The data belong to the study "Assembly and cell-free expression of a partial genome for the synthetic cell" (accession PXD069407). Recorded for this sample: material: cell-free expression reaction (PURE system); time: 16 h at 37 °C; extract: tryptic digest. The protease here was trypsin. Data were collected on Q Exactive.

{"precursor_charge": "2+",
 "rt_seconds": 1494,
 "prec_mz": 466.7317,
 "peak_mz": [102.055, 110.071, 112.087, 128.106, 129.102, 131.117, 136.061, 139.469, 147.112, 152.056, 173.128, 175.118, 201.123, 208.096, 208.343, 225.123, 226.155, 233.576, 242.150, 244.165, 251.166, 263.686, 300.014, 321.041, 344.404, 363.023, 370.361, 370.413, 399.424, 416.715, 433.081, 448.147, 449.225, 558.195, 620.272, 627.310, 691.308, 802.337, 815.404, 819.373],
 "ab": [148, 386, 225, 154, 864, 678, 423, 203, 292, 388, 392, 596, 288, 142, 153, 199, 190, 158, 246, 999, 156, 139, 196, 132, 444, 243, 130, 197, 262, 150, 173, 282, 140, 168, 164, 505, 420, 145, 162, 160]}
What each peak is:
147.112 → y(1) +K
244.165 → y(2) +P
620.272 → y(5) +NM(ox)D
691.308 → y(6) +A
819.373 → y(7) +Q
242.150 → b(2) +IQ
129.102 → y(1)-H2O
226.155 → y(2)-H2O
627.310 → y(6)-CH4SO
802.337 → y(7)-NH3
225.123 → b(2)-NH3
448.147 → internal ANM(ox)D
Candidate sequences:
* IQANM(ox)DPK 0.90
PTMs: oxidation on M5 | Share of listed intensity explained: 39% | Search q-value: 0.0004